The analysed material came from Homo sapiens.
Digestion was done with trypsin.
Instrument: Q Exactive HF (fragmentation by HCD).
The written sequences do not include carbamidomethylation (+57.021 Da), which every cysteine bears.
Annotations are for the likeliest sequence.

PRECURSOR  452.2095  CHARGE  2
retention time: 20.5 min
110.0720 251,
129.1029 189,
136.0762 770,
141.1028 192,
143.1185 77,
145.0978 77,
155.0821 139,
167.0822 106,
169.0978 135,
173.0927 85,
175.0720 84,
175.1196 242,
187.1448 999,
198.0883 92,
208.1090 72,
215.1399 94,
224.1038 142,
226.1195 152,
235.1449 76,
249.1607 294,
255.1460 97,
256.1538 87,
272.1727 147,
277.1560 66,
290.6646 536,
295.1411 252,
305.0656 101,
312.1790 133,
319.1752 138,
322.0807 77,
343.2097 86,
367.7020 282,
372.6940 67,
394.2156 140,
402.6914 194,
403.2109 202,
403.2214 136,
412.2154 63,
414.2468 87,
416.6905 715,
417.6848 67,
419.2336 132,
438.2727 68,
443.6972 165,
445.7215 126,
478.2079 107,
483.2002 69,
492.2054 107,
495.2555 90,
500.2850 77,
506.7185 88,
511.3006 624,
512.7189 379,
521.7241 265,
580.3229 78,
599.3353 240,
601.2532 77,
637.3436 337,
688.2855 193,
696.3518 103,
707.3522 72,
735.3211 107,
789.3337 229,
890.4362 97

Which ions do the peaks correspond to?
416.6905 = y(8)++, 511.3006 = y(5)+, 290.6646 = y(6)-H3PO4++, 637.3436 = y(7)-H3PO4+, 367.7020 = y(8)-H3PO4++, 295.1411 = b(4)-H3PO4+, 175.1196 = y(1)+, 141.1028 = a(2)+, 443.6972 = p-NH3++, 226.1195 = b(3)+, 272.1727 = y(2)+, 319.1752 = y(7)-H3PO4++, 403.2214 = p-H3PO4++, 169.0978 = b(2)+, 735.3211 = y(7)+, 255.1460 = y(2)-NH3+, 256.1538 = y(5)++, 414.2468 = y(4)+, 343.2097 = y(3)+, 580.3229 = y(6)-H3PO4+, 322.0807 = int(PGS[Phospho]), 208.1090 = b(3)-H2O+

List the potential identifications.
1. APGS[Phospho]PAAPR	99%

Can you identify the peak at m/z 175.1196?
m/z 175.1196 is assigned as y(1)+, that is, the last residue (R), charge 1+.